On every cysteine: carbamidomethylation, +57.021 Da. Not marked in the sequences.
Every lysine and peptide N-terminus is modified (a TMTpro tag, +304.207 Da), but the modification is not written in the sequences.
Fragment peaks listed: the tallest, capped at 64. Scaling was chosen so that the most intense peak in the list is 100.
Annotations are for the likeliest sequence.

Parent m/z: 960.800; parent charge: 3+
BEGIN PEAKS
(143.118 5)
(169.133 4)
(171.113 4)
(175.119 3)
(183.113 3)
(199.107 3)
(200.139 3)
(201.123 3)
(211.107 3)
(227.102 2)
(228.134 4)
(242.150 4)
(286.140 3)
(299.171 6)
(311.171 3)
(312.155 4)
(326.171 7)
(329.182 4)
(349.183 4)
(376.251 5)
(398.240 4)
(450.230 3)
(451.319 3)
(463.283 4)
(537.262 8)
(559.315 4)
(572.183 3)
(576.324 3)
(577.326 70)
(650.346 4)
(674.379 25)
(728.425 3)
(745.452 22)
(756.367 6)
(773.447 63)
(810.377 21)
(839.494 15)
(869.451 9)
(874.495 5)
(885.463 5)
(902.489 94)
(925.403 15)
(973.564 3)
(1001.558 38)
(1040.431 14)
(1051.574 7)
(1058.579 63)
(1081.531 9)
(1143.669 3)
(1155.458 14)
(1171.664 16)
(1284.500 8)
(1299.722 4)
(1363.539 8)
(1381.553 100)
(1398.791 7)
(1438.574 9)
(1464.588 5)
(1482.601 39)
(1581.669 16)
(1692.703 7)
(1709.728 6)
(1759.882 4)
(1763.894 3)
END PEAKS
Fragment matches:
1381.553  y12
902.489  b6
577.326  b3
1058.579  b8
773.447  b5
1482.601  y13
1001.558  b7
674.379  b4
745.452  a5
810.377  y7
1581.669  y14
1171.664  b9
925.403  y8
1040.431  y9
1155.458  y10
537.262  y5
1363.539  y12-H2O
1284.500  y11
1692.703  y15-NH3
326.171  internal-PVE
1398.791  b11
299.171  internal-GIQ
1709.728  y15
143.118  internal-GI-CO
885.463  b6-NH3
874.495  a6
1464.588  y13-H2O
376.251  b1
1299.722  b10
242.150  internal-IQ
398.240  internal-VGIQ
650.346  y6
329.182  internal-QVT
463.283  b2
349.183  y3
228.134  internal-QV
171.113  internal-GI
559.315  b3-H2O
175.119  y1
201.123  internal-VT
200.139  internal-QV-CO
286.140  internal-EVG
183.113  internal-VT-H2O
450.230  y4
311.171  internal-NPV
572.183  internal-PEDDD
1143.669  a9
973.564  a7
199.107  internal-TP
227.102  internal-PE
Best hit: ASNPVEVGIQVTPEDDDCLSTSSR (prob. 0.99)
Calculated monoisotopic mass: 2879.3779 Da
Backbone bonds with an ion: 22 of 23
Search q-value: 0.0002
Taxon: Rattus norvegicus
Precursor neutral mass: 2879.378 Da

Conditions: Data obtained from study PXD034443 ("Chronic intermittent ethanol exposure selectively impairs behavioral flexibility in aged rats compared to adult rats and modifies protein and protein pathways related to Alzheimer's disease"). The material is from Rattus norvegicus. Digestion was done with trypsin. The mass spectrometer used for acquisition was Q Exactive HF.